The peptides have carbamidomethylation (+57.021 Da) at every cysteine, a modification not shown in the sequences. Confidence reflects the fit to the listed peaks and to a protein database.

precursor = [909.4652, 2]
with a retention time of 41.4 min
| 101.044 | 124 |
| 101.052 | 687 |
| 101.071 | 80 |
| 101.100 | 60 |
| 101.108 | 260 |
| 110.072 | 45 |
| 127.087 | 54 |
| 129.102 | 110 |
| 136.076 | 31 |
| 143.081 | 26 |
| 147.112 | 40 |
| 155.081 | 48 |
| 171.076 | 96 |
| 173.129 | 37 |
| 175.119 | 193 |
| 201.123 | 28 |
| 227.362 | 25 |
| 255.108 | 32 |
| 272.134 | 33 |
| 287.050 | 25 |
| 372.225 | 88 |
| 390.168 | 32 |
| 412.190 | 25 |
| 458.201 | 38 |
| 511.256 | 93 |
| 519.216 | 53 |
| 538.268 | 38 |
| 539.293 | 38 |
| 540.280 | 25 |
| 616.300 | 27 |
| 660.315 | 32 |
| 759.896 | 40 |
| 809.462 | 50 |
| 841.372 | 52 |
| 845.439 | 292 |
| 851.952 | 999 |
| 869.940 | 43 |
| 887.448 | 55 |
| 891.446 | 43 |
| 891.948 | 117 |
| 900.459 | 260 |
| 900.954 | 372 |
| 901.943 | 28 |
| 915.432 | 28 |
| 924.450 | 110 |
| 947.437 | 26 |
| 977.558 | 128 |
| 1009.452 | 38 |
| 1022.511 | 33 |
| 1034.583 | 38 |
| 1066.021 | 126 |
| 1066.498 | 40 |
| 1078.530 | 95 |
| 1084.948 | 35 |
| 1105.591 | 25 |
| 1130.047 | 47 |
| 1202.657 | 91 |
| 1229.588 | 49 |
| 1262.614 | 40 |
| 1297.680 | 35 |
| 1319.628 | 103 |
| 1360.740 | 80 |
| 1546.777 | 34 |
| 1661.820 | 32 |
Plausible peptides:
  DRGETGPAGPAGPVGPVGAR (99%)
Modifications: none | Formula: C76H124N26O26 | Bond coverage: 12 of 19 | Organism: Homo sapiens
Peaks accounted for:
y1 175.119
y9 809.462
y11 977.558
y12 1034.583
y13 1105.591
y14 1202.657
y16 1360.740
y18 1546.777
y19^2 851.952
b2 272.134
b4 458.201
b9 841.372
b11 1009.452
b12 1066.498
b14 1262.614
b15 1319.628
b15^2 660.315
y6-NH3 539.293
b2-NH3 255.108
precursor-H2O^2 900.459
precursor-NH3^2 900.954
int. GP-CO 127.087
int. GP 155.081

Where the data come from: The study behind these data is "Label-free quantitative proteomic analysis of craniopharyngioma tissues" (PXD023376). The sample comes from Homo sapiens. Sample conditions: material: tumor tissue; clinical group: papillary craniopharyngioma. Peptides were generated by digestion with trypsin. Spectra from Q Exactive Plus, fragmentation method HCD.